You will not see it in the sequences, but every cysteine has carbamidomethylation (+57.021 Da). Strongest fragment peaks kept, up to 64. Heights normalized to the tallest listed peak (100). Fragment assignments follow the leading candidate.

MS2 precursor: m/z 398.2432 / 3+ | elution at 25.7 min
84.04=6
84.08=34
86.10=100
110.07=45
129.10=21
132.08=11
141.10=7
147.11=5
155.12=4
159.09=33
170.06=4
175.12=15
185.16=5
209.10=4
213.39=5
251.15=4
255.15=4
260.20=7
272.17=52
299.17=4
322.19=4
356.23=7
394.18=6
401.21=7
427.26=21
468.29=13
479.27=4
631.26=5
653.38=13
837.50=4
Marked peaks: 147.11 y1 +K, 260.20 y2 +I, 468.29 y4 +AH, 653.38 y6 +GQ, 837.50 y8 +AL, 356.23 b3 +KNI, 427.26 b4 +A, 129.10 y1-H2O, 209.10 int(AH), 251.15 int(HI), 299.17 int(NIA), 322.19 int(AHI), 394.18 int(GQAH), 84.04 Imm-Q-NH3, 84.08 Imm-K-NH3, 86.10 Imm-L/I, 110.07 Imm-H
Likeliest peptide: KNIALGQAHIK
Reliability: almost certain
Also possible: none close
Elemental formula: C53H93N17O14
Matched intensity: 66%
Backbone bonds with an ion: 6 of 10
Source protein: 30S ribosomal protein S11 (rpsK, A0ACD4B3U1)
Residues: 17-27

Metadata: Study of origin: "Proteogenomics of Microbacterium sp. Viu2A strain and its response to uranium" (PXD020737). Organism of origin: Microbacterium sp. Digestion: trypsin. The mass spectrometer was Q Exactive HF.